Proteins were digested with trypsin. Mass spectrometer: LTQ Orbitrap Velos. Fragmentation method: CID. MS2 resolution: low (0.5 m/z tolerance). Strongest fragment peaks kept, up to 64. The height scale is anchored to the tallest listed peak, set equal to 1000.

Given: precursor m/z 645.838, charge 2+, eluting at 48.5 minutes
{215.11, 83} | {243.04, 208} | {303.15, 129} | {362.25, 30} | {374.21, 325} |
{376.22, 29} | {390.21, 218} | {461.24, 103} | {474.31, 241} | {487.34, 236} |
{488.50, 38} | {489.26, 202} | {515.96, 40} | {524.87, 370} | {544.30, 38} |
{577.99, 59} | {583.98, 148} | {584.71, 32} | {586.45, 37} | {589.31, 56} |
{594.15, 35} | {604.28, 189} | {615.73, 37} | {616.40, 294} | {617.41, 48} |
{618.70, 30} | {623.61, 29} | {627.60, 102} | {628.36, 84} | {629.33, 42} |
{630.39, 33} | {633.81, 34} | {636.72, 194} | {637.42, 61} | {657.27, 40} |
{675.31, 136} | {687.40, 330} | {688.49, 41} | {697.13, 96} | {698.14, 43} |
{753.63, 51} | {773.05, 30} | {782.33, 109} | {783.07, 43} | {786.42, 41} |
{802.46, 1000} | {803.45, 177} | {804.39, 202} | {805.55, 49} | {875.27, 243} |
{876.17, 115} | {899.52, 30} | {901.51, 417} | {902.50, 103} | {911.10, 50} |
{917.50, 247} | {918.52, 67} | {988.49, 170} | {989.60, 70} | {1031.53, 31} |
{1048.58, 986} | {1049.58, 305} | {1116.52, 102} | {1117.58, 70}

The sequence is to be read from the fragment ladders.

Precursor (2+) at m/z 645.838: neutral mass 1289.661 Da.

For the y series, read from the C-terminus and start from water plus a proton (19.018):
y2 303.15: +284.13 = a gap (could be F + H, or H + M(+15.99), or K/Q + R, in either order)
y3 374.21: +71.06 = A
y4 487.34: +113.13 = L/I
y5 616.40: +129.06 = E
y6 687.40: +71.00 = A
y7 802.46: +115.06 = D
y8 901.51: +99.05 = V
y9 1048.58: +147.07 = F
The gap from the last y ion to the whole peptide (MH+) is 242.09, which corresponds to a gap (could be E + L/I, or K/Q + N, in either order)

b series, reading in from the N-terminus, initial value a proton (1.007):
b2 243.04: +242.03 = a gap (could be E + L/I, or K/Q + N, in either order)
b3 390.21: +147.17 = F
b4 489.26: +99.05 = V
b5 604.28: +115.02 = D
b6 675.31: +71.03 = A
b7 804.39: +129.08 = E
b8 917.50: +113.11 = L/I
b9 988.49: +70.99 = A
b10 1116.52: +128.03 = K/Q
Step from the final b ion to the whole peptide (MH+ - H2O): 156.14 = R

Reading, N- to C-terminus: {242.03}FVDAELA(K/Q)R (unresolved stretches are given as masses). Each L may be isoleucine.

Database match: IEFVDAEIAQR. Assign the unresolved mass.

242.03 Da is IE, whose residues add up to 242.127.
Peptide mass: 1289.662 Da (calculated).

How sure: confident, 99%
Fragment assignments: 215.11 -> a2; 243.04 -> b2; 303.15 -> y2; 362.25 -> a3; 374.21 -> y3; 390.21 -> b3; 461.24 -> a4; 487.34 -> y4; 488.50 -> y4 M+1; 489.26 -> b4; 524.87 -> y9^2+; 589.31 -> y10^2+; 604.28 -> b5; 616.40 -> y5; 617.41 -> y5 M+1; 636.72 -> prec-H2O^2+; 657.27 -> b6-H2O; 675.31 -> b6; 687.40 -> y6; 688.49 -> y6 M+1; 786.42 -> b7-H2O; 802.46 -> y7; 803.45 -> y7 M+1; 804.39 -> b7; 805.55 -> b7 M+1; 899.52 -> b8-H2O; 901.51 -> y8; 902.50 -> y8 M+1; 917.50 -> b8; 918.52 -> b8 M+1; 988.49 -> b9; 989.60 -> b9 M+1; 1031.53 -> y9-NH3; 1048.58 -> y9; 1049.58 -> y9 M+1; 1116.52 -> b10; 1117.58 -> b10 M+1